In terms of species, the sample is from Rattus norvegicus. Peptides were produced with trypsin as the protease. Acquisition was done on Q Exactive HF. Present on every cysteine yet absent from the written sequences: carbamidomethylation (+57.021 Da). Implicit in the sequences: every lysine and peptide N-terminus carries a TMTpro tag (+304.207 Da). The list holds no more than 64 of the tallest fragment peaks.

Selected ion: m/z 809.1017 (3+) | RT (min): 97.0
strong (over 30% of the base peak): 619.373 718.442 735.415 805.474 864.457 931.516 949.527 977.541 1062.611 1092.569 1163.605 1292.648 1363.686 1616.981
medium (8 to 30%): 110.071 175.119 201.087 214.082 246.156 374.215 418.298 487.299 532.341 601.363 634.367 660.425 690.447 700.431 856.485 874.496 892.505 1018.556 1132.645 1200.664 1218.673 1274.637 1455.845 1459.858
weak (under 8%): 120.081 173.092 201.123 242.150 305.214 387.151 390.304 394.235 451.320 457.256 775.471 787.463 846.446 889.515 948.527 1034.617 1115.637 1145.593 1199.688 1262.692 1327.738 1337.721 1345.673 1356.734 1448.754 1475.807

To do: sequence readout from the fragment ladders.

Precursor neutral mass is 2424.283 Da (m/z 809.1017, charge state 3+).

y ladder, read from the C-terminal end, beginning with water plus a proton (19.018):
y1 175.119: +156.101 = R
y2 246.156: +71.037 = A
y3 374.215: +128.059 = Q
y4 487.299: +113.084 = L/I
y5 634.367: +147.068 = F
y6 735.415: +101.048 = T
y7 864.457: +129.042 = E
y8 977.541: +113.084 = L/I
y9 1092.569: +115.028 = D
y10 1163.605: +71.036 = A
y11 1292.648: +129.043 = E
y12 1363.686: +71.038 = A
Delta (MH+ - last y): 1061.60 = a gap that this step does not resolve

b series, N-terminal residue first, counted from a proton (1.007):
b1 418.298: +417.291 = L/I with the terminal +304.21
b2 532.341: +114.043 = N
b3 619.373: +87.032 = S
b4 718.442: +99.069 = V
b5 805.474: +87.032 = S
b6 892.505: +87.031 = S
b7 949.527: +57.022 = G
b8 1062.611: +113.084 = L/I
b10 1262.692: +200.081 = a gap that fits A + E (order open)
b? 1448.754: +186.062 = a gap that fits W, or A + D, or E + G (order open)

So the match is INSVSSGLAEADLETFLQAR, and its mass works out to 2424.282 Da. These steps cannot tell L from I.

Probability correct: 99%
Labelled peaks: b7 = 949.53; b4 = 718.44; b7-H2O = 931.52; y9 = 1092.57; y7 = 864.46; y10 = 1163.61; b3 = 619.37; y6 = 735.42; y8 = 977.54; y11 = 1292.65; b5 = 805.47; b8 = 1062.61; y12 = 1363.69; b3-H2O = 601.36; b4-H2O = 700.43; y5 = 634.37; y4 = 487.30; b1 = 418.30; y3 = 374.22; y1 = 175.12; b2 = 532.34; internal-AE = 201.09; a4 = 690.45; y2 = 246.16; b6-H2O = 874.50; b6 = 892.51; y11-H2O = 1274.64; b5-H2O = 787.46; imm F = 120.08; b10 = 1262.69; a8 = 1034.62; b12 = 1448.75; internal-AEAD = 387.15; y7-H2O = 846.45; cleaved tag = 305.21; internal-AE-CO = 173.09; y10-H2O = 1145.59; y12-H2O = 1345.67; internal-LQ = 242.15; a1 = 390.30; b9-H2O = 1115.64